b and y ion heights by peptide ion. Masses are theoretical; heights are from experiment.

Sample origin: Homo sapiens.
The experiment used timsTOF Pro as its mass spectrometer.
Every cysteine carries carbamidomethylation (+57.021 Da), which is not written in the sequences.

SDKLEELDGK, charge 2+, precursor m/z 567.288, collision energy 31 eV
[573.288,100] [b(5)] [561.288,75] [y(5)] [432.245,73] [y(4)] [931.509,67] [y(8)] [690.330,61] [y(6)]
[930.441,51] [b(8)] [702.330,49] [b(6)] [444.245,49] [b(4)] [803.415,7] [y(7)]

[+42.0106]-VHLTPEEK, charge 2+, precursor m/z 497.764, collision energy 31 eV
[502.251,100] [y(4)] [279.145,23] [b(2)] [405.198,22] [y(3)] [716.383,20] [y(6)] [853.441,20] [y(7)]
[603.298,19] [y(5)] [493.277,16] [b(4)] [392.229,15] [b(3)]

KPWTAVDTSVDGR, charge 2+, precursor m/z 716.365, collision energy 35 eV
[513.282,100] [b(4)] [1206.575,91] [y(11)] [634.315,55] [y(6)] [533.268,49] [y(5)] [919.448,47] [y(9)]
[232.140,43] [y(2)] [848.411,41] [y(8)] [1200.589,35] [b(11)] [798.414,32] [b(7)]

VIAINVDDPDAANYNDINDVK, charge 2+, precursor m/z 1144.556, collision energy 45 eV
[1236.585,100] [y(11)] [610.392,96] [b(6)] [840.446,80] [b(8)] [511.324,78] [b(5)] [284.197,76] [b(3)]
[246.181,76] [y(2)] [937.499,75] [b(9)] [1094.511,72] [y(9)] [1123.563,69] [b(11)] [361.208,68] [y(3)]
[475.251,68] [y(4)] [1165.548,65] [y(10)] [703.362,63] [y(6)] [725.419,62] [b(7)] [817.405,59] [y(7)]
[1563.692,55] [y(14)] [980.468,53] [y(8)] [1678.719,52] [y(15)] [1308.643,48] [b(13)] [1194.600,36] [b(12)]
[397.281,20] [b(4)] [1448.665,16] [y(13)] [1351.612,9] [y(12)]

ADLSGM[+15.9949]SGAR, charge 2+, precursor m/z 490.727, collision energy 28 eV
[390.210,100] [y(4)] [303.178,48] [y(3)] [444.209,45] [b(5)] [909.409,35] [y(9)] [794.383,34] [y(8)]
[537.245,32] [y(5)] [681.298,31] [y(7)] [735.298,25] [b(8)] [594.266,17] [y(6)]

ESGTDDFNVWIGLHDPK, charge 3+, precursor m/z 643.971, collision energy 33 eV
[965.520,100] [y(8)] [857.415,56] [y(15)++] [663.354,53] [y(11)++] [666.357,51] [y(6)] [779.441,51] [y(7)]
[496.251,41] [y(4)] [390.224,40] [y(7)++] [900.931,36] [y(16)++] [359.193,32] [y(3)] [609.336,29] [y(5)]
[828.904,28] [y(14)++] [1325.700,28] [y(11)] [244.166,28] [y(2)] [965.385,27] [b(9)] [532.798,26] [y(9)++]
[866.316,26] [b(8)] [1178.632,24] [y(10)] [720.867,24] [y(12)++] [778.381,24] [y(13)++] [892.400,23] [b(16)++]
[589.819,22] [y(10)++] [605.205,22] [b(6)] [1064.589,16] [y(9)] [752.273,15] [b(7)] [490.178,13] [b(5)]

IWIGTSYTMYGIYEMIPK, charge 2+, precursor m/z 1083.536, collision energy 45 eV
[893.480,100] [y(7)] [571.324,73] [b(5)] [488.290,67] [y(4)] [1244.605,58] [y(10)] [780.396,51] [y(6)]
[300.171,49] [b(2)] [821.419,39] [b(7)] [950.502,38] [y(8)] [1216.571,27] [b(10)] [413.255,17] [b(3)]
[1053.507,8] [b(9)] [1113.565,8] [y(9)]

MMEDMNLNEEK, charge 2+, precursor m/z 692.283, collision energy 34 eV
[507.158,100] [b(4)] [992.435,92] [y(8)] [519.241,73] [y(4)] [746.368,61] [y(6)] [632.325,57] [y(5)]
[1121.478,53] [y(9)]

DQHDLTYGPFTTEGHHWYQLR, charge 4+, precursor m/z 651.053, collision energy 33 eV
[836.405,100] [y(13)++] [381.152,89] [b(3)] [787.879,85] [y(12)++] [918.900,80] [b(16)++] [1427.682,78] [y(11)]
[496.179,76] [b(4)] [465.701,72] [b(8)++] [613.297,70] [y(9)++] [902.463,64] [y(6)] [714.344,60] [y(11)++]
[1027.448,46] [b(9)] [1096.544,45] [y(8)] [548.775,44] [y(8)++] [930.395,9] [b(8)]

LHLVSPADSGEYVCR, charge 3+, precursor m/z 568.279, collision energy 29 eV
[597.281,100] [y(4)] [434.218,69] [y(3)] [726.324,63] [y(5)] [870.377,61] [y(7)] [783.345,40] [y(6)]
[550.335,39] [b(5)] [364.234,36] [b(3)] [335.150,29] [y(2)] [299.144,23] [y(4)++] [363.666,22] [y(5)++]
[1056.442,21] [y(9)] [275.671,20] [b(5)++] [460.745,19] [b(9)++] [251.150,19] [b(2)] [833.452,18] [b(8)]
[635.309,16] [b(12)++] [718.425,15] [b(7)] [1106.548,13] [b(11)] [647.388,12] [b(6)] [977.505,12] [b(10)]
[985.404,12] [y(8)] [620.767,11] [y(11)++] [920.484,10] [b(9)] [359.716,8] [b(7)++] [1269.611,7] [b(12)]
[463.303,6] [b(4)] [1153.494,5] [y(10)]